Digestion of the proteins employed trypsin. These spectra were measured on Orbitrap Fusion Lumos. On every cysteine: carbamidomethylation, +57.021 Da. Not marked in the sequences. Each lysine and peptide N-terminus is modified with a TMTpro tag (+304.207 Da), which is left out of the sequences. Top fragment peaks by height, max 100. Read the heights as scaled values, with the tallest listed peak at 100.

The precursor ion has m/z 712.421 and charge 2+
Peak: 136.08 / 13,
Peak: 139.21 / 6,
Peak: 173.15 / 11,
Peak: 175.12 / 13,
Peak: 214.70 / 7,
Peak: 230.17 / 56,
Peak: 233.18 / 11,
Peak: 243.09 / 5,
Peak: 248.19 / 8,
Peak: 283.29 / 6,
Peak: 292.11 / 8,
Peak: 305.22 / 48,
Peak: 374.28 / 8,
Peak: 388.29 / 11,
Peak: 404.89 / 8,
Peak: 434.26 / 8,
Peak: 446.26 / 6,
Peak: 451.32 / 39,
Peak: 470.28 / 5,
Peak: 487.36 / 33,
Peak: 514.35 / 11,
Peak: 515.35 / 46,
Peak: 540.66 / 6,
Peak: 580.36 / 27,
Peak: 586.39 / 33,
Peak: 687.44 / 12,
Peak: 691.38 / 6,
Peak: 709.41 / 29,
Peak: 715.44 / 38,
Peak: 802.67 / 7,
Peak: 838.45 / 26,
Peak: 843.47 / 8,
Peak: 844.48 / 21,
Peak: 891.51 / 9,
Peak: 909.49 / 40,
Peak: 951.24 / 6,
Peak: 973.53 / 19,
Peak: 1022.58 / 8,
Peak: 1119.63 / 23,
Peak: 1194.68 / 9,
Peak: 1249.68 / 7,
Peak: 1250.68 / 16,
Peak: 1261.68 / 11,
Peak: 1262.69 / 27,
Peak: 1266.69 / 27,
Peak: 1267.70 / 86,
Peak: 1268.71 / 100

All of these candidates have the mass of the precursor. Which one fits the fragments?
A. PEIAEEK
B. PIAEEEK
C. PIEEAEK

Chosen: B (PIAEEEK).

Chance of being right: 0.90
Could also be: PLAEEEK: 0.05
Annotated peaks for the leading candidate:
305.22  intact tag
374.28  a1
451.32  y1
487.36  a2
515.35  b2
580.36  y2
586.39  b3
687.44  a4
709.41  y3
715.44  b4
838.45  y4
844.48  b5
909.49  y5
973.53  b6
1022.58  y6